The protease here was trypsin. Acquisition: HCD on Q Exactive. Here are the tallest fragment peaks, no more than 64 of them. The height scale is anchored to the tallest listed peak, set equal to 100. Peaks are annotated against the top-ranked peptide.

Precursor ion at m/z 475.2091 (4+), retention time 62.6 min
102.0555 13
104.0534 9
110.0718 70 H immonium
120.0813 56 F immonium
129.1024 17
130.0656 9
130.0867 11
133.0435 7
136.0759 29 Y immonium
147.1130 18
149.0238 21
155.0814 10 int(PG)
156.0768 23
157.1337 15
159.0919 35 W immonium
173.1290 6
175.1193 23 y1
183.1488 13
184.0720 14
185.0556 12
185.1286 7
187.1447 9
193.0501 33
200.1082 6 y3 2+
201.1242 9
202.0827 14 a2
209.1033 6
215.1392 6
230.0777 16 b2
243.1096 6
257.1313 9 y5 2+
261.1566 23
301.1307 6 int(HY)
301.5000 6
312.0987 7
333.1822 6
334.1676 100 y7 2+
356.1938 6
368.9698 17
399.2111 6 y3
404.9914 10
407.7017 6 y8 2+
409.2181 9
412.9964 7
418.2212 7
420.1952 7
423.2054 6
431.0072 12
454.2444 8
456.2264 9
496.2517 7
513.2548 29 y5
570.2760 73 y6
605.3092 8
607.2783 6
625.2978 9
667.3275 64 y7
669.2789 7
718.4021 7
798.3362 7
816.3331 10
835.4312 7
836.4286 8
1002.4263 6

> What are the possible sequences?
NDWGSHHYSFPGGGSHR (prob. 0.99)

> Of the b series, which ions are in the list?
b2.

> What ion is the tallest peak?
The signal at m/z 334.1676 is annotated y7 2+: the last 7 residues (PGGGSHR), charge 2+.

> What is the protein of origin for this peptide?
C2H2-type domain-containing protein (LOC101748694, A0A8V0Y582, Gallus gallus), residues 549 to 565.

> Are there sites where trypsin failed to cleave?
Missed cleavages: none.